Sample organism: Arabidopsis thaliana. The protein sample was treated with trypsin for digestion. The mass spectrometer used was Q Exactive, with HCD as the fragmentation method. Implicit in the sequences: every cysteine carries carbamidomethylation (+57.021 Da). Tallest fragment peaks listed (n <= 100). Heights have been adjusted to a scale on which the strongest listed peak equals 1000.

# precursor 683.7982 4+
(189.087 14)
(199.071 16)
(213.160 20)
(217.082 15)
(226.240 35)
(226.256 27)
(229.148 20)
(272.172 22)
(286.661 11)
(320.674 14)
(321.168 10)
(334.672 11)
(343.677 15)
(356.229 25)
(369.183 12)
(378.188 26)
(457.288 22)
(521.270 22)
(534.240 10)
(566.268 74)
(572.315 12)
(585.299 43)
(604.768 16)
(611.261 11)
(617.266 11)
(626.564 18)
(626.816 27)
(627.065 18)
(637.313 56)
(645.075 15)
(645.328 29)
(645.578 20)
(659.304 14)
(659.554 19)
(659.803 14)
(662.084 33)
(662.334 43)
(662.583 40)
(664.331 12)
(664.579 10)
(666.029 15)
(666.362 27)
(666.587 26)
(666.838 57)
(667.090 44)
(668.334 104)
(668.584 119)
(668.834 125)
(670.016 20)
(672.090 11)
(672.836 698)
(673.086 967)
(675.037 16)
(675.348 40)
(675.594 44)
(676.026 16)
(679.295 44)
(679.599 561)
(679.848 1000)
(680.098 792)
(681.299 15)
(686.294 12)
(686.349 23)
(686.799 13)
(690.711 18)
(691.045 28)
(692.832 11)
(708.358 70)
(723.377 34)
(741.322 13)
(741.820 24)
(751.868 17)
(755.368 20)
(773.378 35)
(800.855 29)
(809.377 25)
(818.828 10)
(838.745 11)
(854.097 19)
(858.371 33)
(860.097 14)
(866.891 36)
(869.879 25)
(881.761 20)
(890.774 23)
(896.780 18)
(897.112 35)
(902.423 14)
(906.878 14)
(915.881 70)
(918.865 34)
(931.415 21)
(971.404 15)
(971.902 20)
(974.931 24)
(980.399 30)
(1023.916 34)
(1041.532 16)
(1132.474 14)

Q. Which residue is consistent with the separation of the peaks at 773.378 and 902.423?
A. Between the peaks lies a gap of 129.045, matching glutamate (E), for which the residue mass is 129.043.

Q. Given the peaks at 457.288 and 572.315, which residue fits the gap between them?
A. Measured gap 115.027 versus residue mass 115.027: a match to aspartate (D).

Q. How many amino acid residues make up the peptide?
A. Its length is 23 residues.

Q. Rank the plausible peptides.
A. KQVNDTSEDDTQYS(ph)PKEDDGKPR
Chance of being right: 99%

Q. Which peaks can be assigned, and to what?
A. 229.148 -> y4(2+), 272.172 -> y2, 286.661 -> y5(2+), 334.672 -> b6-H2O(2+), 343.677 -> b6(2+), 356.229 -> b3, 378.188 -> b7-H2O(2+), 457.288 -> y4, 521.270 -> y9(2+), 534.240 -> y13(3+), 572.315 -> y5, 585.299 -> b5, 604.768 -> y10(2+), 617.266 -> b11(2+), 637.313 -> y11-H3PO4(2+), 659.304 -> precursor-H3PO4(4+), 659.554 -> precursor-H3PO4(4+) 13C, 659.803 -> precursor-H3PO4(4+) 13C2, 668.334 -> b6-H2O, 679.295 -> precursor-H2O(4+), 681.299 -> b12(2+), 686.294 -> y11(2+), 686.349 -> b6, 686.799 -> y11(2+) 13C, 741.322 -> y12-H2O(2+), 741.820 -> y12-NH3(2+), 751.868 -> y13-H3PO4(2+), 755.368 -> b7-H2O, 773.378 -> b7, 800.855 -> y13(2+), 809.377 -> y14-H3PO4(2+), 858.371 -> y14(2+), 866.891 -> y15-H3PO4(2+), 902.423 -> b8, 906.878 -> y15-H2O(2+), 915.881 -> y15(2+), 931.415 -> y16-H3PO4(2+), 971.404 -> y16-H2O(2+), 971.902 -> y16-H2O(2+) 13C, 974.931 -> y17-H3PO4(2+), 980.399 -> y16(2+), 1023.916 -> y17(2+), 1041.532 -> y9, 1132.474 -> b10

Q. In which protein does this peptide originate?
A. (thale cress) hypothetical protein (AT9943_LOCUS7661, A0A7G2EEX8), residues 151 to 173 (other genes whose proteins hold it: 1).

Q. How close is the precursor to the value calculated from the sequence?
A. Against the calculated m/z of 683.7975, the error is +1.0 ppm.

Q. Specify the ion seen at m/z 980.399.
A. m/z 980.399: y16(2+), the last 16 residues (EDDTQYSPKEDDGKPR), charge 2+.